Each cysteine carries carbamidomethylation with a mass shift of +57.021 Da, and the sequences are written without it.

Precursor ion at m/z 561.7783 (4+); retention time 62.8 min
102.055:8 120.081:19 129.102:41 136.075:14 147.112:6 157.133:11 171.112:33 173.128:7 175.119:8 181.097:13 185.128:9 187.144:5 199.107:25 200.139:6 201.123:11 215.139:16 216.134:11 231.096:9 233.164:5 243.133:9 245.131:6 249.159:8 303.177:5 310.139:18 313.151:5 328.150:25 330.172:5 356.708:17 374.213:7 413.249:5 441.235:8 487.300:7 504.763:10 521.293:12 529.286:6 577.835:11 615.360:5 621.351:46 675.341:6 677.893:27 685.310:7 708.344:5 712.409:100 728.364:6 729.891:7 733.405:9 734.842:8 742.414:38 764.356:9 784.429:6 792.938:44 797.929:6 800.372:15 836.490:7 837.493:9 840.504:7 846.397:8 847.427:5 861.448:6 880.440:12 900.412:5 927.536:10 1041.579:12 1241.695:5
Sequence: IALFAEPTVSHHFDTDSQTK
Assignment confidence: probable
Chemical formula: C100H150N26O33
Monoisotopic mass: 2243.0859 Da
Precursor error: -0.8 ppm
Intensity explained: 18%
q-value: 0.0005
Observed mass: 2243.084 Da
Order taken from the database: I1-A2, L3-F4, A5-E6, T8-T19
Fragment annotation:
* 102.055 = E immonium
* 120.081 = F immonium
* 129.102 = y1-H2O
* 147.112 = y1
* 157.133 = a2
* 185.128 = b2
* 742.414 = b7
* 800.372 = y14++
* 900.412 = y16++

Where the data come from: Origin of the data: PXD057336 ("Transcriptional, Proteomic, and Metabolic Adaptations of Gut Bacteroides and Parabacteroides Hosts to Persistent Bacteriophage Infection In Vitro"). The study asks how gut Bacteroides and Parabacteroides hosts adapt to persistent phage infection (crAss-like and other phages), allowing phage and host to coexist. Four phage-host pairs were serially co-cultured with phage, or without phage as controls, for 5 days in FAB medium, with 4 biological replicates each. Cell pellets and culture supernatants were collected at mid-log phase on day 5 for proteomics. The protease here was trypsin. Spectra from Orbitrap Exploris 480, fragmentation method HCD.